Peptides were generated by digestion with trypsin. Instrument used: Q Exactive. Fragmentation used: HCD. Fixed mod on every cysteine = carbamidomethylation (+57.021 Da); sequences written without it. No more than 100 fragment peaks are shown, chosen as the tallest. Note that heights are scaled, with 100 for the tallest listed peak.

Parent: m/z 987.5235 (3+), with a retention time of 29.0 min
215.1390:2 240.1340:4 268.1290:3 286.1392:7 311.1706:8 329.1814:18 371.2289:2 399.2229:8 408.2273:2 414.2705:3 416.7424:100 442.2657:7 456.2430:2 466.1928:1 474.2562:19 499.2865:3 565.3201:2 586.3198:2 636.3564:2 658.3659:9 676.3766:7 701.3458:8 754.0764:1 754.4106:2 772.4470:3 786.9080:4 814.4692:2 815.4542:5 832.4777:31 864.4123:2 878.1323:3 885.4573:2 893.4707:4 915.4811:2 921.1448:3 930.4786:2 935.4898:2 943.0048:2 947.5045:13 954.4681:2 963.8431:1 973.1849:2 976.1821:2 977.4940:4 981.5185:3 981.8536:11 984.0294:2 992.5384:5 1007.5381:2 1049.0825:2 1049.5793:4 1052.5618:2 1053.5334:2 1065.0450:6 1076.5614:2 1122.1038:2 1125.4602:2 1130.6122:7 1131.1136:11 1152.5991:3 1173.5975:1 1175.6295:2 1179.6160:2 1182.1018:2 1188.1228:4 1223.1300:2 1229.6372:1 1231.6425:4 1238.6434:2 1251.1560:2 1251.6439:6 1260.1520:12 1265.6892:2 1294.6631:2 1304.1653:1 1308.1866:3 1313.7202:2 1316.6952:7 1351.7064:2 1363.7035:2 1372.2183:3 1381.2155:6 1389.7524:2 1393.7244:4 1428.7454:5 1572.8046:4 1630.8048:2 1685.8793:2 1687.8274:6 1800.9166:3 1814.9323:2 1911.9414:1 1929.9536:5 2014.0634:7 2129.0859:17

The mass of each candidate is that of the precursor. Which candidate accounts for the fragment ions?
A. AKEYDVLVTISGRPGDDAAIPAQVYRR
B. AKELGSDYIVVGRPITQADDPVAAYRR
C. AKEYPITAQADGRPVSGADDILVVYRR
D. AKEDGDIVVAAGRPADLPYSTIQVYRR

Answer: B

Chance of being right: 0.99
Ion assignments: 215.1390 internal IT, 311.1706 b3-H2O, 329.1814 b3, 371.2289 internal KEL, 408.2273 y7-NH3²⁺, 414.2705 a4, 416.7424 y7²⁺, 442.2657 b4, 474.2562 y8²⁺, 499.2865 b5, 565.3201 y4, 586.3198 b6, 636.3564 y5, 658.3659 internal PVAAYR, 701.3458 b7, 786.9080 y14²⁺, 815.4542 y7-NH3, 832.4777 y7, 864.4123 b8, 878.1323 y24³⁺, 893.4707 y16²⁺, 921.1448 y25³⁺, 930.4786 y8-NH3, 943.0048 y17²⁺, 947.5045 y8, 963.8431 y26³⁺, 977.4940 b9, 981.5185 precursor-H2O³⁺, 981.8536 precursor-NH3³⁺, 984.0294 y18-NH3²⁺, 992.5384 y18²⁺, 1007.5381 b19²⁺, 1049.0825 y19²⁺, 1049.5793 y19²⁺ M+1, 1065.0450 b20²⁺, 1076.5614 b10, 1122.1038 y20-NH3²⁺, 1130.6122 y20²⁺, 1131.1136 y20²⁺ M+1, 1175.6295 b11, 1179.6160 y21-NH3²⁺, 1188.1228 y21²⁺, 1223.1300 y22-NH3²⁺, 1231.6425 y22²⁺, 1251.1560 y23-H2O²⁺, 1251.6439 y23-NH3²⁺, 1260.1520 y23²⁺, 1308.1866 y24-NH3²⁺, 1316.6952 y24²⁺, 1372.2183 y25-H2O²⁺, 1381.2155 y25²⁺, 1393.7244 b26²⁺, 1572.8046 y14, 2014.0634 b19, 2129.0859 b20